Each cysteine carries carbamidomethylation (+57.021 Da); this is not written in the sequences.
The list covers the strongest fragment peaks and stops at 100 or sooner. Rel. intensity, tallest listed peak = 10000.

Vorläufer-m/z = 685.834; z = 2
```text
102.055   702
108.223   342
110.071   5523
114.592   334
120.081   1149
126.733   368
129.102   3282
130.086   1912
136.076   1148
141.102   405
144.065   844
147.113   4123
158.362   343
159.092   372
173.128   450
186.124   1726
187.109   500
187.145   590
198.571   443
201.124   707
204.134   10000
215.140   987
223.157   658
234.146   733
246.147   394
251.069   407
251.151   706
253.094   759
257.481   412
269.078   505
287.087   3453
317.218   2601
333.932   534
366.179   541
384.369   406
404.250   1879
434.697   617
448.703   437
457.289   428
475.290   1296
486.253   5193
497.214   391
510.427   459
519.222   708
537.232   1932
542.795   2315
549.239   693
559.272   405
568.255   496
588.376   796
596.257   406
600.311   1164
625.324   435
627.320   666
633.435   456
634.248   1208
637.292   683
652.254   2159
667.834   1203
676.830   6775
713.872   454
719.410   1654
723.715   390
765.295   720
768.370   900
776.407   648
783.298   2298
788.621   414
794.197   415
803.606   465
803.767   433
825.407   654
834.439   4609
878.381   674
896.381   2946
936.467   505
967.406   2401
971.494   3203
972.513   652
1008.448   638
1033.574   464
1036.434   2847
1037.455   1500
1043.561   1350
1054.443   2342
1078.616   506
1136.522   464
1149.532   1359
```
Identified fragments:
* 147.113 = y1
* 204.134 = y2
* 317.218 = y3
* 404.250 = y4
* 475.290 = y5
* 588.376 = y6
* 719.410 = y7
* 834.439 = y8
* 971.494 = y9
* 486.253 = y9²⁺
* 542.795 = y10²⁺
* 600.311 = y11²⁺
* 287.087 = b2
* 537.232 = b4
* 652.254 = b5
* 783.298 = b6
* 896.381 = b7
* 967.406 = b8
* 1054.443 = b9
* 129.102 = y1-H2O
* 130.086 = y1-NH3
* 186.124 = y2-H2O
* 187.109 = y2-NH3
* 269.078 = b2-H2O
* 519.222 = b4-H2O
* 634.248 = b5-H2O
* 765.295 = b6-H2O
* 878.381 = b7-H2O
* 1036.434 = b9-H2O
* 1149.532 = b10-H2O
* 144.065 = a1
* 676.830 = p-H2O²⁺
* 173.128 = internal-SL-CO
* 201.124 = internal-SL
* 223.157 = internal-LH-CO
* 251.151 = internal-LH
* 253.094 = internal-HD
* 366.179 = internal-DLH
* 497.214 = internal-LHDM
* 102.055 = E immonium
* 110.071 = H immonium
Candidate: [Acetyl]-EDLHDMLASLGK (99%)
Modified residues: acetylation on the N-terminus; Formula: C58H95N15O21S; Explained intensity: 77%; Cleavages seen: 11 of 11; Measured neutral mass: 1369.653 Da

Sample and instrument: Species sampled: Homo sapiens. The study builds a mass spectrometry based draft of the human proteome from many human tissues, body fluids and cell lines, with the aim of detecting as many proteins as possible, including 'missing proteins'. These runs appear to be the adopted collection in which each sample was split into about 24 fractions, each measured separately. Digestion protease: trypsin. Fragmentation mode: HCD.